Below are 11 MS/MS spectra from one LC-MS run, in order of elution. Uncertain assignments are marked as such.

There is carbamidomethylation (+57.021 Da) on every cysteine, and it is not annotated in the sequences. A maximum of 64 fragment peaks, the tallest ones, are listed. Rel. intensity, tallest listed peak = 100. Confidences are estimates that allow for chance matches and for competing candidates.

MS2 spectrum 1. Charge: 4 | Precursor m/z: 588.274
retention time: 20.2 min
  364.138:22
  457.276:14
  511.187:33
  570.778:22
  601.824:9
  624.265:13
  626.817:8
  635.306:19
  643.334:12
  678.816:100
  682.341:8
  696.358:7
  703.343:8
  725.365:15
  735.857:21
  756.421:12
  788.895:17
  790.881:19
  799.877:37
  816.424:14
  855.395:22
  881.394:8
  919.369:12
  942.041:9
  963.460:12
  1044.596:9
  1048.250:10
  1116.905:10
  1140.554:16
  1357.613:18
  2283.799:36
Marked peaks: 682.341: y5; 1140.554: y9; 570.778: y9^2; 635.306: y10^2 +E; 678.816: y11^2 +S; 799.877: y13^2 +EI; 511.187: b4; 624.265: b5 +I; 790.881: y13-H2O^2; 855.395: y14-NH3^2
ID: TFDM[Oxidation]IQEISESENKEDYKK
Chance of being right: 0.90
Modified residues: oxidation on M4; Backbone bonds with an ion: 7 of 18

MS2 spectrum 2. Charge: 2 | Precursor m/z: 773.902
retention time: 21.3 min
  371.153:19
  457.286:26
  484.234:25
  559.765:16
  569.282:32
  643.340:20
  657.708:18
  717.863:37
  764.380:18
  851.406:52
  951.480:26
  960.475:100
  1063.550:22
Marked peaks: 764.380: y8; 851.406: y9 +S; 1063.550: y11 +LV; 484.234: b5; 371.153: int PSGE
ID: LPSGELVSGSSDASLK
Chance of being right: 0.60

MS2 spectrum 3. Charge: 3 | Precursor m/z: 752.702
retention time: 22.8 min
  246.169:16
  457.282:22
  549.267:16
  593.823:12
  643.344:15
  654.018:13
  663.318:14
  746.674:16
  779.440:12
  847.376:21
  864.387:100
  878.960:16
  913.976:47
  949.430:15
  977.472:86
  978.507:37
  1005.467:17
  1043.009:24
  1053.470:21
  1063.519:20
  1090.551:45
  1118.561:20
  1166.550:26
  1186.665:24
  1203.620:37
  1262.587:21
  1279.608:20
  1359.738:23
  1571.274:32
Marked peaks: 549.267: y5; 663.318: y6 +N; 864.387: y8 +NS; 977.472: y9 +L; 1090.551: y10 +L; 1203.620: y11 +L; 1359.738: y13 +GV; 913.976: y18^2; 978.507: y19^2 +E; 1043.009: y20^2 +E; 1053.470: b11; 1166.550: b12 +L; 1279.608: b13 +L; 847.376: y8-NH3; 643.344: y12-NH3^2; 1262.587: b13-NH3
ID: GNEEAGTTHGVLLLNSNGMDVK
Chance of being right: 0.90
Modified residues: none; Backbone bonds with an ion: 10 of 21

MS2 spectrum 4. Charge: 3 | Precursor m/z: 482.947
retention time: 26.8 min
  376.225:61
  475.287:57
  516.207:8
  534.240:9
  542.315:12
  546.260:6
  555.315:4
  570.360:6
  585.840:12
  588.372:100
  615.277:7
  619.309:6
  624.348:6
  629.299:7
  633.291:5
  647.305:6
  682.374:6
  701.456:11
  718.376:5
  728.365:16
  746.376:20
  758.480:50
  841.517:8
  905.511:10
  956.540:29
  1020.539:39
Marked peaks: 475.287: y5; 588.372: y6 +L; 701.456: y7 +L; 758.480: y8 +G; 905.511: y9 +M[Oxidation]; 1020.539: y10 +D; 542.315: b5; 746.376: b7 +M[Oxidation]G; 570.360: y6-H2O; 841.517: y9-CH4SO; 956.540: y10-CH4SO; 682.374: b7-CH4SO; 728.365: b7-H2O; 718.376: a7
ID: VITLDM[Oxidation]GLLVAGTK
Chance of being right: 0.99
Modified residues: oxidation on M6; Backbone bonds with an ion: 6 of 13

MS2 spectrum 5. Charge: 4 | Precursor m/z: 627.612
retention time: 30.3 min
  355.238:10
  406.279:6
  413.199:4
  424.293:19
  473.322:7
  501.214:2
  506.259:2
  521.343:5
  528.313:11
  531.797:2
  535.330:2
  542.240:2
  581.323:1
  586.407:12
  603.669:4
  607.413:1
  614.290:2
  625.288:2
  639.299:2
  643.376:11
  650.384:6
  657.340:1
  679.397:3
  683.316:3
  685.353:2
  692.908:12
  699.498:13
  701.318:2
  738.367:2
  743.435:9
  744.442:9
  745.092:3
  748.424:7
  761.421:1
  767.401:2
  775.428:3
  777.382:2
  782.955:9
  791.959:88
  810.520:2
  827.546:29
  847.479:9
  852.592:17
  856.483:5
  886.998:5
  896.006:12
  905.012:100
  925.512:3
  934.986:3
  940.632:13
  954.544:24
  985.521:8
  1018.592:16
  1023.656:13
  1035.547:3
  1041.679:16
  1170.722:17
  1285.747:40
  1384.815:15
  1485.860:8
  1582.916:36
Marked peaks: 473.322: y4; 586.407: y5 +L; 827.546: y7 +QI; 940.632: y8 +I; 1041.679: y9 +T; 521.343: y9^2; 1170.722: y10 +E; 1285.747: y11 +D; 643.376: y11^2; 1384.815: y12 +V; 692.908: y12^2; 1485.860: y13 +T; 743.435: y13^2; 1582.916: y14 +P; 791.959: y14^2; 528.313: y14^3; 856.483: y15^2 +E; 905.012: y16^2 +P; 603.669: y16^3; 954.544: y17^2 +V; 1018.592: y18^2 +K; 679.397: y18^3; 925.512: b8; 810.520: y7-NH3; 782.955: y14-H2O^2; 847.479: y15-H2O^2; 896.006: y16-H2O^2; 424.293: int PVKV; 639.299: int PEPTVD; 650.384: int PVKVPE
ID: FQPVKVPEPTVDETIQILKGLR
Chance of being right: 0.99
Modified residues: none; Backbone bonds with an ion: 14 of 21

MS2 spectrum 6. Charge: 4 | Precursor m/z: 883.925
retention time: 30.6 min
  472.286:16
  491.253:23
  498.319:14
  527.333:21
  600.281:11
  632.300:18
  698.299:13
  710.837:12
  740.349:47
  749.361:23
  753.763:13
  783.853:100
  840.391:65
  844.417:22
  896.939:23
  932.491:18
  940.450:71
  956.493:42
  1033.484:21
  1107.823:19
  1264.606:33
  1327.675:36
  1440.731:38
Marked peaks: 491.253: y4; 956.493: y9; 632.300: y11^2 +FC; 740.349: y13^2 +SE; 783.853: y14^2 +S; 840.391: y15^2 +L; 896.939: y16^2 +L; 940.450: y17^2 +S; 1033.484: y18^2 +W
ID: KVEDLLADPENNEWSLLSSEFCGGTHITNTR
Chance of being right: 0.90
Modified residues: only the fixed ones; Backbone bonds with an ion: 9 of 30

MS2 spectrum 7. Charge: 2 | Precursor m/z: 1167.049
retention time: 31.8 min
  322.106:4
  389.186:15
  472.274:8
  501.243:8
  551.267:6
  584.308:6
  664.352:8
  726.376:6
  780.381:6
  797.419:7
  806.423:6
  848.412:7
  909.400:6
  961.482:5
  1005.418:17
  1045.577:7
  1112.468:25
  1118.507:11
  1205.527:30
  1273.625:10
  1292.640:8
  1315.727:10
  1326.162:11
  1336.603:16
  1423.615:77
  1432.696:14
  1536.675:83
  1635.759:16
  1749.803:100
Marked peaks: 501.243: y3 +YYR; 1005.418: y9; 1118.507: y10 +L; 1205.527: y11 +S; 1423.615: y13 +SM; 1536.675: y14 +L; 1635.759: y15 +V; 1749.803: y16 +N; 584.308: b6; 797.419: b8 +NV; 780.381: b8-NH3; 389.186: int MSLG
ID: AIADNVNVLSMSLGGGMSDYYR
Chance of being right: 0.90
Modified residues: none; Backbone bonds with an ion: 8 of 21

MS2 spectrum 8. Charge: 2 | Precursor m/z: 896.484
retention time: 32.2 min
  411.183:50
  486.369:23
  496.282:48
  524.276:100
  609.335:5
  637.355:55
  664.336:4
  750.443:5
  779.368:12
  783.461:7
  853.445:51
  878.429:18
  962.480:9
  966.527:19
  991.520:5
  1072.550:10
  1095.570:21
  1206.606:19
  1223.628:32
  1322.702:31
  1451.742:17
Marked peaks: 853.445: y7; 966.527: y8 +L; 1095.570: y9 +E; 1223.628: y10 +Q; 1322.702: y11 +V; 1451.742: y12 +E; 1206.606: y10-NH3
ID: LGVAEVQELPFFDTVK
Chance of being right: 0.90
Modified residues: none; Backbone bonds with an ion: 6 of 15

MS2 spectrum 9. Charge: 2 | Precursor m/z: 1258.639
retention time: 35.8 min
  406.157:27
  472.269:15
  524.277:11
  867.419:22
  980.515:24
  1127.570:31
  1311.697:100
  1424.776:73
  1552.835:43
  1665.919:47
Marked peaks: 867.419: y7; 1127.570: y9 +FL; 1311.697: y11 +AL; 1424.776: y12 +I; 1552.835: y13 +Q; 1665.919: y14 +L; 406.157: b3 +FEE
ID: FEEYPNALQIALFLDNTQYVK
Chance of being right: 0.90
Modified residues: none; Backbone bonds with an ion: 7 of 20

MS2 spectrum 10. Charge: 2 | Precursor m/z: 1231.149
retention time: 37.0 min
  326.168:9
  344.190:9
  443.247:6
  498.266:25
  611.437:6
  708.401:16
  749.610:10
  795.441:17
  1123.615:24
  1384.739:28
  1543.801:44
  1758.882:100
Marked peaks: 498.266: y4; 708.401: y6 +PI; 795.441: y7 +S; 1123.615: y10 +NTL; 1543.801: y13 +CFL; 1758.882: y15 +SQ; 443.247: b4; 326.168: b3-H2O
ID: ETLVFLSQCFLNTLSPIPEPR
Chance of being right: 0.90
Modified residues: only the fixed ones; Backbone bonds with an ion: 7 of 20

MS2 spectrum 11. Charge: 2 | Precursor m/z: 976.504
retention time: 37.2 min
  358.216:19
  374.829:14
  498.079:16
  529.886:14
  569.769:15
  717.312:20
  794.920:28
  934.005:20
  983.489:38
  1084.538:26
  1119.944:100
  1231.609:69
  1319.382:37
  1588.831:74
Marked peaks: 983.489: y8; 1084.538: y9 +T; 1231.609: y10 +F; 1588.831: y13 +PLF; 794.920: y13^2
ID: YSIPLFFTTQGFDIFR
Chance of being right: 0.90
Modified residues: none; Backbone bonds with an ion: 4 of 15

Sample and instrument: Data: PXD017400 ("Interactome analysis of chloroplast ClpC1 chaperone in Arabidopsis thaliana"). Sample: Arabidopsis thaliana. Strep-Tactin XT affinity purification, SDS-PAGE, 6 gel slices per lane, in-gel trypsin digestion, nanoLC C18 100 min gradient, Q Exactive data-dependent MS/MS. The sample: material: rosette leaf, StrepTactin affinity eluate. enzyme=trypsin. MS used: Q Exactive.